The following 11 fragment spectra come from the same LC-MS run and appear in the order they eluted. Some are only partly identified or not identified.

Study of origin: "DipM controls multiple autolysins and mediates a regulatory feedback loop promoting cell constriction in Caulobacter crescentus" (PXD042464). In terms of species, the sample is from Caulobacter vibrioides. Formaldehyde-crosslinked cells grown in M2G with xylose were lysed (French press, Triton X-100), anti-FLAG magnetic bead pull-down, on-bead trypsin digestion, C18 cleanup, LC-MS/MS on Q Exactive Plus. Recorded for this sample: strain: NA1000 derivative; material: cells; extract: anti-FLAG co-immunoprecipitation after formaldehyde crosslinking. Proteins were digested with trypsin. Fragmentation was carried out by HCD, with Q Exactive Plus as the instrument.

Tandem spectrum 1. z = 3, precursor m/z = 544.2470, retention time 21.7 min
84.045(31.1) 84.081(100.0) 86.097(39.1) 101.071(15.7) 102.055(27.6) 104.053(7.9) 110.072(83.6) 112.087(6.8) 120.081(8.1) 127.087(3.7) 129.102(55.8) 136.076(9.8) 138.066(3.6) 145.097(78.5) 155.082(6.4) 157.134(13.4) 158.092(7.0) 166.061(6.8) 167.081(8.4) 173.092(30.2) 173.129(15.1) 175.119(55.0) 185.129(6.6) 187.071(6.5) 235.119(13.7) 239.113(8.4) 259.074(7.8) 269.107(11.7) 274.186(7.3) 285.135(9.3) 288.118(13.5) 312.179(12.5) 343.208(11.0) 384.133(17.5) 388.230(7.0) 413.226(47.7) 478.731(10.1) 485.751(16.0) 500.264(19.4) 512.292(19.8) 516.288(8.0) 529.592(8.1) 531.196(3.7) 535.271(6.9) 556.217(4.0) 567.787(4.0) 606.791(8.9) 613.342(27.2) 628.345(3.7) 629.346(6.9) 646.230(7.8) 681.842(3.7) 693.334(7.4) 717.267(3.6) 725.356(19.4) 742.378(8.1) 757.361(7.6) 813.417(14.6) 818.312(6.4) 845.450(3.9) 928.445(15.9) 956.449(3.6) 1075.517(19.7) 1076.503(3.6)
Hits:
* TADMHFDAETVTHR (confident)
Modified residues: none; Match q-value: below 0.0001; From protein: S-adenosylmethionine-dependent methyltransferase (CCNA_00065, A0A0H3C5V4); Organism: Caulobacter vibrioides
Peaks accounted for: 84.045 [Imm-E-H2O] | 102.055 [Imm-E] | 104.053 [Imm-M] | 110.072 [Imm-H] | 112.087 [Imm-R-NH3] | 120.081 [Imm-F] | 145.097 [a2] | 155.082 [b2-H2O] | 158.092 [y1-NH3] | 173.092 [b2] | 175.119 [y1] | 187.071 [internal AD] | 239.113 [internal TH] | 269.107 [internal MH] | 285.135 [internal HF] | 288.118 [b3] | 312.179 [y2] | 384.133 [internal DMH] | 413.226 [y3] | 512.292 [y4] | 556.217 [b5] | 606.791 [y10^2+] | 613.342 [y5] | 725.356 [y6-NH3] | 742.378 [y6] | 813.417 [y7] | 818.312 [b7] | 928.445 [y8] | 1075.517 [y9]

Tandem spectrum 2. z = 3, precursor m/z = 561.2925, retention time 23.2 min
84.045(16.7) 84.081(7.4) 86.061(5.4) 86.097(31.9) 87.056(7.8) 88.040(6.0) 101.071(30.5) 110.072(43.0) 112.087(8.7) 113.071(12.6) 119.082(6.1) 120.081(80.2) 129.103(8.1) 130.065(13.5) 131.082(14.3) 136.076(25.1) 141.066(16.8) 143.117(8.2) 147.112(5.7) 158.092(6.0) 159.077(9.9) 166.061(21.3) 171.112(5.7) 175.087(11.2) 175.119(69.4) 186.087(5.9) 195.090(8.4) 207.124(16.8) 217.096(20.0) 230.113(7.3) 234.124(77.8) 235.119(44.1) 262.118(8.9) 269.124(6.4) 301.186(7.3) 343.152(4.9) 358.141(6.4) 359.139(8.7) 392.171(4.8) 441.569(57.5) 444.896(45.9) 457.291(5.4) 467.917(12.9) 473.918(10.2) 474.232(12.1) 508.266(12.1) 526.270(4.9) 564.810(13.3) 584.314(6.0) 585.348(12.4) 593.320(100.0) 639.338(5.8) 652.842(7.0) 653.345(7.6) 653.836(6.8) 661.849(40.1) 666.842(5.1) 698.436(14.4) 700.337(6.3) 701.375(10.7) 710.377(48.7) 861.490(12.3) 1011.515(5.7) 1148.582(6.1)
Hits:
* GTQTQGTFYLQRPGK (confident)
Modified residues: none; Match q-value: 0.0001; From protein: Outer-membrane lipoproteins carrier protein (CCNA_03820, A0A0H3CEG1); Organism: Caulobacter vibrioides
Peaks accounted for: 84.045 [Imm-Q-NH3] | 84.081 [Imm-K-NH3] | 86.097 [Imm-L/I] | 101.071 [Imm-Q] | 112.087 [Imm-R-NH3] | 120.081 [Imm-F] | 129.103 [y1-H2O] | 131.082 [a2] | 136.076 [Imm-Y] | 141.066 [b2-H2O] | 147.112 [y1] | 159.077 [b2] | 269.124 [b3-H2O] | 301.186 [y3] | 457.291 [y4] | 585.348 [y5] | 639.338 [y11-NH3^2+] | 698.436 [y6] | 861.490 [y7]

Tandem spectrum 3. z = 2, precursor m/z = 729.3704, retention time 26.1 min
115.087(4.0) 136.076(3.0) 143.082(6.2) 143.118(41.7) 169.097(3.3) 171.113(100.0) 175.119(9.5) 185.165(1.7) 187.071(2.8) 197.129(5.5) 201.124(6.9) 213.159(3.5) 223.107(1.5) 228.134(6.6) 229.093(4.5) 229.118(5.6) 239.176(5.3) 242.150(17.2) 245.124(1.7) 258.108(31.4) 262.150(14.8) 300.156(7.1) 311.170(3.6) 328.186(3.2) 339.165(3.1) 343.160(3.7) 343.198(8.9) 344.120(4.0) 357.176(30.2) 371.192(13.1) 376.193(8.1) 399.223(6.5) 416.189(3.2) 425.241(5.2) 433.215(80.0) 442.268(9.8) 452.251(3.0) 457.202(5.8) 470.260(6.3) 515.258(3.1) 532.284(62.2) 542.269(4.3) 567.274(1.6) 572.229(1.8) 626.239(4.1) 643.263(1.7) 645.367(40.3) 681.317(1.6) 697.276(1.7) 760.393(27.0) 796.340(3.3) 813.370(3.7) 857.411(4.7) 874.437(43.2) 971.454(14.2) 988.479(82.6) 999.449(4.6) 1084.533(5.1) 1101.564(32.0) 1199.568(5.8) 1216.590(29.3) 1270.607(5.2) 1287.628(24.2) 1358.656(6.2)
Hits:
* VAADLNNDIVGNSR (confident)
Modified residues: none; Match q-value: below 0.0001; From protein: M28 Zn-Peptidase (CCNA_00933, A0A0H3C4Z2); Organism: Caulobacter vibrioides
Peaks accounted for: 115.087 [internal AA-CO] | 143.082 [internal AA] | 143.118 [a2] | 171.113 [b2] | 175.119 [y1] | 185.165 [internal IV-CO] | 187.071 [internal AD] | 201.124 [internal DL-CO] | 213.159 [internal IV] | 228.134 [internal LN] | 229.093 [internal NN] | 229.118 [internal DL] | 242.150 [b3] | 245.124 [y2-NH3] | 258.108 [internal AAD] | 262.150 [y2] | 300.156 [internal ADL] | 328.186 [internal DIV] | 339.165 [b4-H2O] | 343.160 [internal DLN] | 344.120 [internal NND] | 357.176 [b4] | 371.192 [internal AADL] | 376.193 [y3] | 416.189 [y4-NH3] | 433.215 [y4] | 442.268 [a5] | 452.251 [b5-H2O] | 457.202 [internal DLNN] | 470.260 [b5] | 515.258 [y5-NH3] | 532.284 [y5] | 567.274 [b6-NH3] | 645.367 [y6] | 681.317 [b7-NH3] | 760.393 [y7] | 796.340 [b8-NH3] | 813.370 [b8] | 857.411 [y8-NH3] | 874.437 [y8] | 971.454 [y9-NH3] | 988.479 [y9] | 1084.533 [y10-NH3] | 1101.564 [y10] | 1199.568 [y11-NH3] | 1216.590 [y11] | 1270.607 [y12-NH3] | 1287.628 [y12] | 1358.656 [y13]

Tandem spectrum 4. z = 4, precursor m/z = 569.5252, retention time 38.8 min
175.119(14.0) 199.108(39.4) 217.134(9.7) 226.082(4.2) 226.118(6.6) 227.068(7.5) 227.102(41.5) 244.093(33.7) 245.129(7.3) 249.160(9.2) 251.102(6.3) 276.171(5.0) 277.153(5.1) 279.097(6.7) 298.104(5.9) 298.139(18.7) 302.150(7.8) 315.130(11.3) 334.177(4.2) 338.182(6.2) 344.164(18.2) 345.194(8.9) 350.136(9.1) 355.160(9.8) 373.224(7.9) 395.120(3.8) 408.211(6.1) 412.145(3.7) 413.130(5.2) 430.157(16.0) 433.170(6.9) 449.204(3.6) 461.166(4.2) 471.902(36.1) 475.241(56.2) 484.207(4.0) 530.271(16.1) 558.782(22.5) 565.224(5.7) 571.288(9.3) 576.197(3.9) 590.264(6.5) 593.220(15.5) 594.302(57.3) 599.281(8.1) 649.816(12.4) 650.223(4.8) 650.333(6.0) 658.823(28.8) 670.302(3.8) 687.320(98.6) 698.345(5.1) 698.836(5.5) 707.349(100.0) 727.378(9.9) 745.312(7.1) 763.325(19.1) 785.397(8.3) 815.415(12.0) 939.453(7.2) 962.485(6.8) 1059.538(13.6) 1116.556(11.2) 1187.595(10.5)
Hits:
* DQADYIGVPEAGPFKPDHYR (confident)
Modified residues: none; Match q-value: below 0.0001; From protein: Adenosylhomocysteinase (ahcY, Q9ABH0); Organism: Caulobacter vibrioides
Peaks accounted for: 175.119 [y1] | 199.108 [internal PE-CO] | 217.134 [internal PF-CO] | 226.082 [b2-H2O] | 226.118 [internal AGP] | 227.068 [b2-NH3] | 227.102 [internal PE] | 244.093 [b2] | 245.129 [internal PF] | 249.160 [internal YI-CO] | 251.102 [internal DY-CO] | 276.171 [internal FK] | 277.153 [internal YI] | 279.097 [internal DY] | 298.104 [b3-NH3] | 298.139 [internal PEA] | 302.150 [internal GPF] | 315.130 [b3] | 334.177 [internal YIG] | 338.182 [y2] | 344.164 [y5^2+] | 350.136 [internal ADY] | 355.160 [internal PEAG] | 373.224 [internal PFK] | 408.211 [y6^2+] | 412.145 [b4-H2O] | 413.130 [b4-NH3] | 430.157 [b4] | 449.204 [internal DYIG] | 471.902 [y12^3+] | 475.241 [y3] | 530.271 [y8^2+] | 558.782 [y9^2+] | 565.224 [a5] | 576.197 [b5-NH3] | 590.264 [y4] | 593.220 [b5] | 594.302 [y10^2+] | 599.281 [internal PEAGPF] | 649.816 [y11-H2O^2+] | 658.823 [y11^2+] | 687.320 [y5] | 698.345 [y12-H2O^2+] | 698.836 [y12-NH3^2+] | 707.349 [y12^2+] | 745.312 [b7-H2O] | 763.325 [b7] | 785.397 [y14^2+] | 815.415 [y6] | 962.485 [y7] | 1059.538 [y8] | 1116.556 [y9] | 1187.595 [y10]

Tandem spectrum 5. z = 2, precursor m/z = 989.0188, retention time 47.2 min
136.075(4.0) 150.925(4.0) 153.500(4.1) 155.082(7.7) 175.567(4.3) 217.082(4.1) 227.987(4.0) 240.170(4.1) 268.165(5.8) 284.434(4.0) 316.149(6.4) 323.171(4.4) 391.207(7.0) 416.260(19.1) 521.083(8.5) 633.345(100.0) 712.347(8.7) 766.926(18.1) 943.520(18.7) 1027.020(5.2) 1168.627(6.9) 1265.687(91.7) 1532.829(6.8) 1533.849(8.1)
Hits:
* TDVEPGLPPQPTTLDGALR (fairly confident)
Modified residues: none; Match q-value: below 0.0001; From protein: Chitooligosaccharide deacetylase (CCNA_02236, A0A0H3CA64); Organism: Caulobacter vibrioides
Peaks accounted for: 155.082 [internal PG] | 217.082 [b2] | 268.165 [internal PGL] | 316.149 [b3] | 323.171 [internal PPQ] | 416.260 [y4] | 633.345 [y12^2+] | 712.347 [b7] | 766.926 [y15^2+] | 943.520 [y9] | 1168.627 [y11] | 1265.687 [y12] | 1532.829 [y15]

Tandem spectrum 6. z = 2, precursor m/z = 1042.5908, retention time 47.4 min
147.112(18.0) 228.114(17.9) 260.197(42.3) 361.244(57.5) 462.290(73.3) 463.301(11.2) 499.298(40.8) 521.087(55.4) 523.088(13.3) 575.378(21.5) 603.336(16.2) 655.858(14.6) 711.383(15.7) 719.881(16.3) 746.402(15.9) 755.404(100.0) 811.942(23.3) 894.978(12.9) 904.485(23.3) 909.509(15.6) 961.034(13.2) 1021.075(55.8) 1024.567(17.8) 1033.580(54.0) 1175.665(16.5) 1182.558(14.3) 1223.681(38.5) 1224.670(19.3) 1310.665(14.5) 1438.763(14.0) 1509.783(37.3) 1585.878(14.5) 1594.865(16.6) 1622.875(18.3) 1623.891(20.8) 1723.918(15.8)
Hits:
* TAGLRPLAEGGTVSQALTTLK (confident)
Modified residues: none; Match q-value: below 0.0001; From protein: CarD-family transcriptional regulator (CCNA_00690, A0A0H3C7K7); Organism: Caulobacter vibrioides
Peaks accounted for: 147.112 [y1] | 260.197 [y2] | 361.244 [y3] | 462.290 [y4] | 499.298 [b5] | 575.378 [y5] | 603.336 [b13-H2O^2+] | 655.858 [b14^2+] | 711.383 [b15-NH3^2+] | 719.881 [b15^2+] | 746.402 [b16-H2O^2+] | 755.404 [b16^2+] | 811.942 [b17^2+] | 904.485 [b19-NH3^2+] | 909.509 [b9] | 961.034 [b20-NH3^2+] | 1033.580 [precursor-H2O^2+] | 1175.665 [y12] | 1223.681 [b13] | 1438.763 [b15] | 1509.783 [b16] | 1585.878 [y16] | 1622.875 [b17] | 1623.891 [b17 iso1] | 1723.918 [b18]

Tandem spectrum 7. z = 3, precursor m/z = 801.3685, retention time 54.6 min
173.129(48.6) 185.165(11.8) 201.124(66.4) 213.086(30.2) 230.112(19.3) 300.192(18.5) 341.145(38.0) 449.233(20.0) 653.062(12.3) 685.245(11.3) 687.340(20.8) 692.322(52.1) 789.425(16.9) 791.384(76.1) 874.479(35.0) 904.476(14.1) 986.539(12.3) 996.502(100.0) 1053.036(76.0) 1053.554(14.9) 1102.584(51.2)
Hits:
* ITSFFSMDGGDPDQIVDQGTGSK (tentative)
Peaks accounted for: 341.145 [internal PDQ] | 449.233 [b4] | 692.322 [y7] | 791.384 [y8] | 904.476 [y9]

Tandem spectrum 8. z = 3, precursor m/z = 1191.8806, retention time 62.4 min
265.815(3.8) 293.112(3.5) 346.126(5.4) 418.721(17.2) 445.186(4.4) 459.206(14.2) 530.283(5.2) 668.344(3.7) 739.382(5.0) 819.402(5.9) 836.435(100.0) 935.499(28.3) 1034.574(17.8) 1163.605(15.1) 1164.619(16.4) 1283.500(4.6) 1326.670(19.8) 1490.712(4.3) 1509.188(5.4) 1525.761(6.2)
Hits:
* LTEDVGGFNNASTWDDFTNYYEVVPANHLER (fairly confident)
Modified residues: none; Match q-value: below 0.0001; From protein: Peptidase, M16 family (CCNA_03699, A0A0H3CC94); Organism: Caulobacter vibrioides
Peaks accounted for: 293.112 [internal YE] | 346.126 [internal TED] | 418.721 [y7^2+] | 459.206 [b4] | 668.344 [y5] | 739.382 [y6] | 836.435 [y7] | 935.499 [y8] | 1034.574 [y9] | 1163.605 [y10] | 1164.619 [y10 iso1] | 1326.670 [y11]

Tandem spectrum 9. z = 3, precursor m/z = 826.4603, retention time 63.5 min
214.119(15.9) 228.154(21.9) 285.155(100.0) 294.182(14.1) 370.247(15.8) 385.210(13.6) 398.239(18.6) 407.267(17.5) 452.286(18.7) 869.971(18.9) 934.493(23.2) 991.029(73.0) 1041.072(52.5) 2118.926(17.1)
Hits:
* LGNLVLEVNGLEKEYGDKVLFK (fairly confident)
Modified residues: none; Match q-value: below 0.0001; From protein: Energy-dependent translational throttle protein EttA (ettA, A0A0H3CA59); Organism: Caulobacter vibrioides
Peaks accounted for: 214.119 [internal VN] | 285.155 [b3] | 294.182 [y2] | 370.247 [a4] | 398.239 [b4] | 407.267 [y3] | 869.971 [y15^2+] | 934.493 [y16^2+] | 991.029 [y17^2+]

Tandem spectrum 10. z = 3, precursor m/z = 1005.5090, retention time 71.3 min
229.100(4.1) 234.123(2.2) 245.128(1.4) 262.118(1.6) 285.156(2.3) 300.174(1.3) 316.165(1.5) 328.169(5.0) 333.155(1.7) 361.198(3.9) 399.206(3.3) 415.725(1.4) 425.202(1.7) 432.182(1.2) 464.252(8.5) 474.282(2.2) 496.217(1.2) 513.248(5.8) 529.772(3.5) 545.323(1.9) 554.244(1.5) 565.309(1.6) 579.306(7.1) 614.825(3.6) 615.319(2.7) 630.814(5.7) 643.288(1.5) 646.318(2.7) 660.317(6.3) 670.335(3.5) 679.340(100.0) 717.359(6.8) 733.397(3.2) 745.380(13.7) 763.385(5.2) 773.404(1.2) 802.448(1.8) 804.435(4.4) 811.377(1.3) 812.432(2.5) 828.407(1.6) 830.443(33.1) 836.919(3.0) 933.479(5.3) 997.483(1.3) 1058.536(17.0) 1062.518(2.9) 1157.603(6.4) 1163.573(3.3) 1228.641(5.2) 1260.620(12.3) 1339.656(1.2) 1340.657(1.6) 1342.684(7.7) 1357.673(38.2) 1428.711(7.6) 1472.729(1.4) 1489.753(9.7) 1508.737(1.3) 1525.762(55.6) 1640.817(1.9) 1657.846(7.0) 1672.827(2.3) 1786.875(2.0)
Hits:
* KGMDTLALPMVANFPAPPTEEASTAIWR (confident)
Modified residues: none; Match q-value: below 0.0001; From protein: Soluble lytic murein transglycosylase SdpA (sdpA, A0A0H3C7P1); Organism: Caulobacter vibrioides
Peaks accounted for: 229.100 [internal PM] | 234.123 [internal NF-CO] | 245.128 [internal FP] | 262.118 [internal NF] | 285.156 [internal VAN] | 316.165 [internal FPA] | 328.169 [internal PMV] | 333.155 [internal ANF] | 361.198 [y2] | 399.206 [internal PMVA] | 415.725 [b8^2+] | 425.202 [internal PPTE] | 464.252 [b9^2+] | 474.282 [y3] | 513.248 [internal PMVAN] | 529.772 [b10^2+] | 545.323 [y4] | 554.244 [internal PPTEE] | 579.306 [b11^2+] | 614.825 [b12^2+] | 630.814 [y11^2+] | 646.318 [b6] | 660.317 [internal PMVANF] | 670.335 [y12-H2O^2+] | 679.340 [y12^2+] | 717.359 [b7] | 733.397 [y6] | 745.380 [b14^2+] | 763.385 [y14^2+] | 802.448 [a8] | 804.435 [y7] | 812.432 [b8-H2O] | 828.407 [y15-NH3^2+] | 830.443 [b8] | 836.919 [y15^2+] | 933.479 [y8] | 1058.536 [b10] | 1062.518 [y9] | 1157.603 [b11] | 1163.573 [y10] | 1228.641 [b12] | 1260.620 [y11] | 1339.656 [y12-H2O] | 1340.657 [y12-NH3] | 1342.684 [b13] | 1357.673 [y12] | 1428.711 [y13] | 1472.729 [b14-NH3] | 1489.753 [b14] | 1508.737 [y14-NH3] | 1525.762 [y14] | 1640.817 [b16-NH3] | 1657.846 [b16] | 1672.827 [y15] | 1786.875 [y16]

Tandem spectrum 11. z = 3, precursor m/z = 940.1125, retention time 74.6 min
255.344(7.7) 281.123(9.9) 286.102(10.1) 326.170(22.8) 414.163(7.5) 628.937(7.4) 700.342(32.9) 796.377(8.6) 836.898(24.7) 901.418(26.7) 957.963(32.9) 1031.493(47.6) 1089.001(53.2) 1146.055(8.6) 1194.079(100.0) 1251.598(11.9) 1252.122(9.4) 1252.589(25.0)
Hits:
* GASTDPLDFIEC(cam)IPFSETRNYVMR (fairly confident)
Modified residues: carbamidomethylation on C12; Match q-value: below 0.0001; From protein: Soluble lytic murein transglycosylase SdpA (sdpA, A0A0H3C7P1); Organism: Caulobacter vibrioides
Peaks accounted for: 326.170 [internal DPL] | 414.163 [b5-H2O] | 700.342 [y11^2+] | 836.898 [y13^2+] | 901.418 [y14^2+] | 957.963 [y15^2+] | 1031.493 [y16^2+] | 1089.001 [y17^2+] | 1194.079 [y19^2+] | 1251.598 [y20^2+]